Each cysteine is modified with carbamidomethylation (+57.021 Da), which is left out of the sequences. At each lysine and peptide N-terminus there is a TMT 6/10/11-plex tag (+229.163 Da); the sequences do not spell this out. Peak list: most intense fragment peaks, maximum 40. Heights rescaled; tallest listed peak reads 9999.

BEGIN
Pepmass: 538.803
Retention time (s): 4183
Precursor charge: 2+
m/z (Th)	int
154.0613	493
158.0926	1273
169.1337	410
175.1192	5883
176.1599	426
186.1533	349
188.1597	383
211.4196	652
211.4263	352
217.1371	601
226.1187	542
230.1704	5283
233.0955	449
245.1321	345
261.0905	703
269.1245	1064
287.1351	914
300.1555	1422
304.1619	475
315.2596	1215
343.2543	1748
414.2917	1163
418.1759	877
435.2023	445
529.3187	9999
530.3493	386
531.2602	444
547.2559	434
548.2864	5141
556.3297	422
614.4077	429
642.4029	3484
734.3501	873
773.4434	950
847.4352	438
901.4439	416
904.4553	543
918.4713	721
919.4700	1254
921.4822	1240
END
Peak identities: y1 +R 175.12; y2 +E 304.16; y3 +M 435.20; y4 +L 548.29; y6 +AD 734.35; b1 +L 343.25; b2 +A 414.29; b3 +D 529.32; b4 +L 642.40; b5 +M 773.44; y1-NH3 158.09; y2-NH3 287.14; y3-NH3 418.18; y4-NH3 531.26; a1 315.26; a4 614.41; internal-LM-CO 217.14; internal-ME-CO 233.10; internal-LM 245.13; internal-ME 261.09; internal-ADL 300.16; intact tag 230.17
Hits:
1) LADLMER (0.99)
Monoisotopic mass: 1075.5899 Da; Bond coverage: 6 of 6; Measured neutral mass: 1075.591 Da; Residues the ladder does not order: none

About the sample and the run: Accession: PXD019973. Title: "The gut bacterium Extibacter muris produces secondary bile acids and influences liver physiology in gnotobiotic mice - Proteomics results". Organism: Mus musculus. Sample details: material: liver. The enzyme used for digestion was trypsin. Instrument used: Q Exactive HF.